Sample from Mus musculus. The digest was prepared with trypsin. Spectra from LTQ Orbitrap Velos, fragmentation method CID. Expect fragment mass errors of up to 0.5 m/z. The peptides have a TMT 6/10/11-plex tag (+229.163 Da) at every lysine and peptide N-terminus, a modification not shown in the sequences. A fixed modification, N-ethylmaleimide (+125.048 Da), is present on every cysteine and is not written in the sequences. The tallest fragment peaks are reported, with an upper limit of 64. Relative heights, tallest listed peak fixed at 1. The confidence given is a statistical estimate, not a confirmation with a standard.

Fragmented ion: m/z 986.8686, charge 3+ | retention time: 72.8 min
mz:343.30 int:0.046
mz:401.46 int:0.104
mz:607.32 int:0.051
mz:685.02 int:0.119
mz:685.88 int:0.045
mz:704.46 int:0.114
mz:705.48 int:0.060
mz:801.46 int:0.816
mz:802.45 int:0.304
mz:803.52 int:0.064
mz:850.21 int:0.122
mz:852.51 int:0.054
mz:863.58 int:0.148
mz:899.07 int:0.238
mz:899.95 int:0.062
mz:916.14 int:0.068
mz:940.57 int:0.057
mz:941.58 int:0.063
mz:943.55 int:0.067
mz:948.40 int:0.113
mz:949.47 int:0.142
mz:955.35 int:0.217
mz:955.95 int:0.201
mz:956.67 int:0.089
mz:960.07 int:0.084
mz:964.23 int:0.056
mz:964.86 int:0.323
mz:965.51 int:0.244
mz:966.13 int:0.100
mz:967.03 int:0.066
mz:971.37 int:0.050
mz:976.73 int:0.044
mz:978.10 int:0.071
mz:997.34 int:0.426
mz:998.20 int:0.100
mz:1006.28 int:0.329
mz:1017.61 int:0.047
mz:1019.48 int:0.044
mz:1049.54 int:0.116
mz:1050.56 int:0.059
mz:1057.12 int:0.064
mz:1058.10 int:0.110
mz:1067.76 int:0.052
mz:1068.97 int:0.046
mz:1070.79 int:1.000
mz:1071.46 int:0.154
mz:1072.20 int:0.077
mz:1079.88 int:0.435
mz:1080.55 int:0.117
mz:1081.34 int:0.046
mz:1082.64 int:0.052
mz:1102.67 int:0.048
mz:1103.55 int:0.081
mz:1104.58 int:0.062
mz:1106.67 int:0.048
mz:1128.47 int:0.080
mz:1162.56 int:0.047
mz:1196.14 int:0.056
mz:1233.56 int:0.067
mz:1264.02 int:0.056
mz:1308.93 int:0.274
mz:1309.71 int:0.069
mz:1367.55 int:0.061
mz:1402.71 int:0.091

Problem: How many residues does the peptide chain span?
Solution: 23 residues.

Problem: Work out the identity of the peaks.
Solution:
- 343.30: b1+
- 401.46: y6++
- 607.32: y4+
- 685.02: b10++
- 704.46: y5+
- 705.48: y5+ isotope
- 801.46: y6+
- 802.45: y6+ isotope
- 863.58: b13++
- 899.07: b14++
- 948.40: y7+
- 955.35: b15++
- 997.34: b16-H2O++
- 1006.28: b16++
- 1049.54: y8+
- 1050.56: y8+ isotope
- 1058.10: y18-H2O++
- 1070.79: b17-H2O++
- 1079.88: b17++
- 1162.56: y9+
- 1233.56: y10+
- 1308.93: y22++

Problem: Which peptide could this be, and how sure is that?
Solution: LPEQELSRADEVEALTFPPSSGK
Reliability: 99%
Runners-up: none close